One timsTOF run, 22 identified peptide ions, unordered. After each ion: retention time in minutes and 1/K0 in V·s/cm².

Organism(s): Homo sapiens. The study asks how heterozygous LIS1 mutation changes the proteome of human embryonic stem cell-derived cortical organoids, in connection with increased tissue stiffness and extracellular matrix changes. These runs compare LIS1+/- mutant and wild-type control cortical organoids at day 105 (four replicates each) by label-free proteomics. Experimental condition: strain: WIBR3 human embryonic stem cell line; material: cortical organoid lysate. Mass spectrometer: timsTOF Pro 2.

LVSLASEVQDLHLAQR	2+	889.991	59.0	1.138
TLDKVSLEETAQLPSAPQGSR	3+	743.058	47.4	0.890
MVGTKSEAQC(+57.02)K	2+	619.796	16.3	0.888
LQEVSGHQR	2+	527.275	3.8	0.838
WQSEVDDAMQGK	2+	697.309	33.5	0.931
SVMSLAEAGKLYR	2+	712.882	45.8	0.989
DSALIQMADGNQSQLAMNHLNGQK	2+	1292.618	54.2	1.238
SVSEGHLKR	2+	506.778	1.1	0.794
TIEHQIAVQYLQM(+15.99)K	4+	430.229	14.0	0.705
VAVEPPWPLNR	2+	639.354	57.4	0.894
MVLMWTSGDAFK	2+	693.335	64.4	0.965
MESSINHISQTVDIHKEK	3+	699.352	27.1	0.928
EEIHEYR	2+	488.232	6.8	0.805
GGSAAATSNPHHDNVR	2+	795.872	3.4	1.036
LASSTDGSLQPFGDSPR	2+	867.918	42.0	1.037
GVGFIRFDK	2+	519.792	38.7	0.836
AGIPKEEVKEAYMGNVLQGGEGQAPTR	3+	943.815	46.2	0.996
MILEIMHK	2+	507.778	39.0	0.829
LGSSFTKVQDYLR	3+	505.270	48.2	0.746
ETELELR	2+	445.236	23.8	0.793
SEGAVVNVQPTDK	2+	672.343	22.4	0.921
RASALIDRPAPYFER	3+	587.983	39.7	0.869